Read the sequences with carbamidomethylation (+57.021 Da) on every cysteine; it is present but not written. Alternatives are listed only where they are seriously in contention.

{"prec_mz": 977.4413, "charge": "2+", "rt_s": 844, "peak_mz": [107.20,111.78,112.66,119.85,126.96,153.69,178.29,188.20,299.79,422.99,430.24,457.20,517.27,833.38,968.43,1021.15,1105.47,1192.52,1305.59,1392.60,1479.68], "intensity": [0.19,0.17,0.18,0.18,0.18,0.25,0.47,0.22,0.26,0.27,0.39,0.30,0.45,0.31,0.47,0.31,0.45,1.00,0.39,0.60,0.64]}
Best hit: GSTGTASSLSSANSNDSPASR, probability 90%
Mass error: +0.5 ppm
Intensity explained: 57%
Cleavages seen: 7 of 20
Precursor neutral mass: 1952.868 Da
Residues whose order the peaks leave open: G1-A6, S11-N13, S14-D16, P18-R21
Fragment ions: 430.24 (y(4)); 457.20 (b(6)-H2O); 517.27 (y(5)); 833.38 (y(8)); 968.43 (prec-H2O(2+)); 1105.47 (y(11)); 1192.52 (y(12)); 1305.59 (y(13)); 1479.68 (y(15))

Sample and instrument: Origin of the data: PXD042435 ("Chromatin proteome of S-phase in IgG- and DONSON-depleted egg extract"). In terms of species, the sample is from Xenopus laevis. Sample conditions: material: egg extract replicating chromatin; fraction: band 07. The proteins had been digested by trypsin. MS/MS acquired on Orbitrap Fusion Lumos.